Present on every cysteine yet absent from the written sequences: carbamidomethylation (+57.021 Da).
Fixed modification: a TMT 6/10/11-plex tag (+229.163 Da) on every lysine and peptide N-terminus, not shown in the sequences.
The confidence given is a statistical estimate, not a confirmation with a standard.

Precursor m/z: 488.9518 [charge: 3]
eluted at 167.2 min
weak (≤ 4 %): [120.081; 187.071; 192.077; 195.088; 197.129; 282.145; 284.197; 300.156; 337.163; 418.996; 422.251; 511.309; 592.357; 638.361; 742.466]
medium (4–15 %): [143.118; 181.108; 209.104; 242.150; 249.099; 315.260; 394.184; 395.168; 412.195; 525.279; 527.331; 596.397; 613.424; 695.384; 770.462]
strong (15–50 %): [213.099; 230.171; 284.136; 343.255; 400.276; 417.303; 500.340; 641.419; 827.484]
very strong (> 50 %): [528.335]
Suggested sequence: LGQLEGLLQAHG [0.99]
Chemical formula: C62[13C]4H110N17[15N]O19 | Intensity explained: 85% | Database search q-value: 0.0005 | Taxon: Homo sapiens | Neutral mass: 1463.834 Da | Termini: one end was not made by the enzyme | Residues whose order the peaks leave open: H11-G12
Peak annotations:
* 213.099 = y2
* 284.136 = y3
* 412.195 = y4
* 525.279 = y5
* 638.361 = y6
* 695.384 = y7
* 343.255 = b1
* 400.276 = b2
* 528.335 = b3
* 641.419 = b4
* 770.462 = b5
* 827.484 = b6
* 195.088 = y2-H2O
* 394.184 = y4-H2O
* 395.168 = y4-NH3
* 511.309 = b3-NH3
* 315.260 = a1
* 500.340 = a3
* 613.424 = a4
* 742.466 = a5
* 181.108 = internal-AH-CO
* 187.071 = internal-EG
* 209.104 = internal-AH
* 242.150 = internal-QL
* 282.145 = internal-LEG-H2O
* 284.197 = internal-GLL
* 300.156 = internal-LEG
* 337.163 = internal-QAH
* 230.171 = intact tag

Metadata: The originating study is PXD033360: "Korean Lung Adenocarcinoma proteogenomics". organism=Homo sapiens. The sample: material: lung tissue; clinical group: never-smoker lung adenocarcinoma without EGFR or ALK alteration; extract: tryptic peptides, high-pH reversed-phase fraction, global proteome; fraction: 12. The proteins had been digested by trypsin. Instrument = Q Exactive; fragmentation = HCD.